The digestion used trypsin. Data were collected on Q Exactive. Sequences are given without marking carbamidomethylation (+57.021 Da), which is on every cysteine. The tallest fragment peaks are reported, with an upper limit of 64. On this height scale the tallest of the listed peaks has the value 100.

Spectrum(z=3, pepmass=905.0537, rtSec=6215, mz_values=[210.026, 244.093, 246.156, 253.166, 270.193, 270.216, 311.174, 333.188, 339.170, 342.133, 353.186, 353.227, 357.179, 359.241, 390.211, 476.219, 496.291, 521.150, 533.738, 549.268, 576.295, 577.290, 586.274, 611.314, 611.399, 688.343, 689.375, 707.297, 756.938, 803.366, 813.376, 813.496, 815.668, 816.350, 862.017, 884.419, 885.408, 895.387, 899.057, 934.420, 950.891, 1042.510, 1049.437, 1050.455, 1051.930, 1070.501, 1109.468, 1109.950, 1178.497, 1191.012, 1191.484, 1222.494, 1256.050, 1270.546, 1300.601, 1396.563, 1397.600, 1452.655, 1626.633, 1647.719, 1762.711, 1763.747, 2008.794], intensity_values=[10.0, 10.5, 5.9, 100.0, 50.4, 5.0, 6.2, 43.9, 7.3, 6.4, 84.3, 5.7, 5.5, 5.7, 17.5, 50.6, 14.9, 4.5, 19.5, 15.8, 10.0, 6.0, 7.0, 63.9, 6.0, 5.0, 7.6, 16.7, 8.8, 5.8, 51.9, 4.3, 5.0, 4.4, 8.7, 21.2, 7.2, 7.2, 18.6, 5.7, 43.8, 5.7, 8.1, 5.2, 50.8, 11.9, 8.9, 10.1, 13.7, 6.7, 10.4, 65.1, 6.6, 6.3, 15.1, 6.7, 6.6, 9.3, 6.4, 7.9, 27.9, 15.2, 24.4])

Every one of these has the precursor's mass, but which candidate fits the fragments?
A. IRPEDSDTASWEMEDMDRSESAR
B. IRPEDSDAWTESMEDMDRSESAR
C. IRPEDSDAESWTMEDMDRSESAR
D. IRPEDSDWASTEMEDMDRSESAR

Answer: B (IRPEDSDAWTESMEDMDRSESAR). Matched b and y ions: 16 for A, 21 for B, 17 for C and 17 for D.

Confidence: 99%
Ion assignments: 246.156 = y2+ | 253.166 = b2-NH3+ | 270.193 = b2+ | 333.188 = y3+ | 342.133 = int PED | 353.186 = y6++ | 476.219 = y8++ | 496.291 = b4+ | 533.738 = y9++ | 549.268 = y5+ | 586.274 = b10++ | 611.314 = b5+ | 688.343 = y6-NH3+ | 707.297 = y12++ | 803.366 = y7-NH3+ | 813.376 = b7+ | 884.419 = b8+ | 899.057 = parent-H2O+++ | 934.420 = y8-NH3+ | 950.891 = y16++ | 1049.437 = y9-NH3+ | 1051.930 = y18++ | 1070.501 = b9+ | 1178.497 = y10-NH3+ | 1222.494 = y21++ | 1300.601 = b11+ | 1396.563 = y12-NH3+ | 1626.633 = y14-NH3+ | 1647.719 = b14+ | 1762.711 = b15+ | 2008.794 = b17+